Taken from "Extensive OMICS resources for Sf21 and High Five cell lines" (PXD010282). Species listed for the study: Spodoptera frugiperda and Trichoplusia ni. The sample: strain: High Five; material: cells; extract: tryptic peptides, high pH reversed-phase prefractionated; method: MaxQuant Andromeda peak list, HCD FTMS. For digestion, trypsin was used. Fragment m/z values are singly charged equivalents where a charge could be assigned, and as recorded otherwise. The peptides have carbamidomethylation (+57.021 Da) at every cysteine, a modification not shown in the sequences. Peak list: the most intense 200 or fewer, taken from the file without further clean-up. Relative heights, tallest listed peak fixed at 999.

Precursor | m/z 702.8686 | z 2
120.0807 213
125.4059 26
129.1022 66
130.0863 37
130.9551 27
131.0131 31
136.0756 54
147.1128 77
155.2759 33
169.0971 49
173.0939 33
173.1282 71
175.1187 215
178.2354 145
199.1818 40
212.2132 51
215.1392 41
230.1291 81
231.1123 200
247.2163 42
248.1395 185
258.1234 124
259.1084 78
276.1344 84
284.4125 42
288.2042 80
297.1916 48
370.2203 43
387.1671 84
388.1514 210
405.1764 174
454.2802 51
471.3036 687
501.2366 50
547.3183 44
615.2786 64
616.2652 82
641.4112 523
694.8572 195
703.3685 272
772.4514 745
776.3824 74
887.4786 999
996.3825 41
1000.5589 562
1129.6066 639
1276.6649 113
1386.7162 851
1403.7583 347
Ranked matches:
- QFEIDMGIPAKR 99%
Elemental formula: C62H101N17O18S | Monoisotopic mass: 1403.7231 Da | Precursor mass error: -0.3 ppm | Measured neutral mass: 1403.723 Da | Residues the ladder does not order: G7-I8, P9-K11
Ions assigned: y8 887.4786; y7 772.4514; y4 471.3036; y10 1129.6066; y9 1000.5589; y6 641.4112; y1 175.1187; immonium F 120.0807; b3-NH3 388.1514; a2 248.1395; b3 405.1764; b2-H2O 258.1234; y11 1276.6649; b2 276.1344; b3-H2O 387.1671; b5-NH3 616.2652; b2-NH3 259.1084; b5-H2O 615.2786; y4-NH3 454.2802; b4-NH3 501.2366; int PA 169.0971; int PAK 297.1916